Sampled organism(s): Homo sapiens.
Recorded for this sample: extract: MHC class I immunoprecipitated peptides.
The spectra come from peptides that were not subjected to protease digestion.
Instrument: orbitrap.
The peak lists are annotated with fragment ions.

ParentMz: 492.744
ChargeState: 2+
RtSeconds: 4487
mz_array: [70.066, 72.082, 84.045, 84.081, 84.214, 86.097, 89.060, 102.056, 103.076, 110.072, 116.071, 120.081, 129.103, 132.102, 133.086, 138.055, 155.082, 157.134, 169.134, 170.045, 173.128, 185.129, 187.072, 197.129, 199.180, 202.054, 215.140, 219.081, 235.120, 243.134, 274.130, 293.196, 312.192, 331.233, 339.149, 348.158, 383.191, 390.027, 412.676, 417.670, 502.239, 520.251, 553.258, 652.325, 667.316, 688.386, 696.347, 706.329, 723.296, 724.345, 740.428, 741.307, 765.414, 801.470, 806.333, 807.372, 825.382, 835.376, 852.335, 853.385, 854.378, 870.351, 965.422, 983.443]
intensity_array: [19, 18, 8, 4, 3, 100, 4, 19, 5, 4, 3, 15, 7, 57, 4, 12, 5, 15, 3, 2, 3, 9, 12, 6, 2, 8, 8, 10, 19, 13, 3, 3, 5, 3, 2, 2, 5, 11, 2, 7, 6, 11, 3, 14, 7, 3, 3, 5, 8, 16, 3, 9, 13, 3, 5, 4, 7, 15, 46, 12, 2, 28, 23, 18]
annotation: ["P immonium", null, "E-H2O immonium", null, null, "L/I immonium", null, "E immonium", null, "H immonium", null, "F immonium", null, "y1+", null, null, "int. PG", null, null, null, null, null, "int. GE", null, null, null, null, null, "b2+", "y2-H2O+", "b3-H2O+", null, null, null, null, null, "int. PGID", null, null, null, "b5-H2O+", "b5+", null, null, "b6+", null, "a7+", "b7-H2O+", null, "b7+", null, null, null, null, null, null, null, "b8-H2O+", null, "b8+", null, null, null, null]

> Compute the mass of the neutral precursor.
That works out to 983.473 Da: (m/z − 1.00728) × 2.

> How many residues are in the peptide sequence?
Peptide length = 9 residues.

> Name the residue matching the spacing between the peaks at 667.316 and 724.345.
The residue matching the gap of 57.029 is glycine (G), residue mass 57.021.

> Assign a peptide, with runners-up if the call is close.
HPGIDFGEL [98%]